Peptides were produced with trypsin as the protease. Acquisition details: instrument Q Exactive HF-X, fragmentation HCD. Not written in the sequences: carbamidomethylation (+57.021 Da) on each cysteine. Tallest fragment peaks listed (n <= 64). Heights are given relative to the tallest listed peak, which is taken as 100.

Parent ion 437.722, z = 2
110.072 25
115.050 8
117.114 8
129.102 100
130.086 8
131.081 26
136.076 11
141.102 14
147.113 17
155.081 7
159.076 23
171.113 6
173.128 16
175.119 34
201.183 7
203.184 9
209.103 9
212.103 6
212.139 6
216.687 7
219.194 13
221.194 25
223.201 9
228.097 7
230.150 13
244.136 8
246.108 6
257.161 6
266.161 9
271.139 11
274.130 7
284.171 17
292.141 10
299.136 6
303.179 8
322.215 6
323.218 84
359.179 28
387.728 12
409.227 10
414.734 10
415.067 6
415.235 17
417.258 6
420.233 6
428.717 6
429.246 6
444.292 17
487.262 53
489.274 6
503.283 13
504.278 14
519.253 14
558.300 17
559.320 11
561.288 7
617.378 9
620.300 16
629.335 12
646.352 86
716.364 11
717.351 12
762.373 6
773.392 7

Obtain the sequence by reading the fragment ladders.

The precursor appears at m/z 437.722 with charge 2+; its neutral mass is 873.429 Da.

y series from the C-terminal end, starting value H2O + H+ (19.018):
y1 175.119: +156.101 = R
y2 303.179: +128.060 = Q
y4 487.262: +184.083 = a gap that could be P + S
y5 558.300: +71.038 = A
y6 629.335: +71.035 = A
y7 716.364: +87.029 = S
y8 773.392: +57.028 = G
How far from the last y ion to MH+? 101.04 = T

b series read N-terminus first; origin at a proton (1.007):
b2 159.076: +158.069 = a gap that could be A + S, or G + T
b3 246.108: +87.032 = S

These singly charged ions give only part of the sequence: TGSAA[gap 184.083]QR.

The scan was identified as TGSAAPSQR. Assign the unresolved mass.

Gap 184.083 -> PS (184.085)
Peptide mass: 873.430 Da (calculated).

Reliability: almost certain, 99%
Fragment ions: 175.119 -> y1, 303.179 -> y2, 487.262 -> y4, 244.136 -> y4^2, 558.300 -> y5, 629.335 -> y6, 716.364 -> y7, 773.392 -> y8, 159.076 -> b2, 246.108 -> b3, 271.139 -> y5-NH3^2, 228.097 -> b3-H2O, 299.136 -> b4-H2O, 131.081 -> a2, 428.717 -> p-H2O^2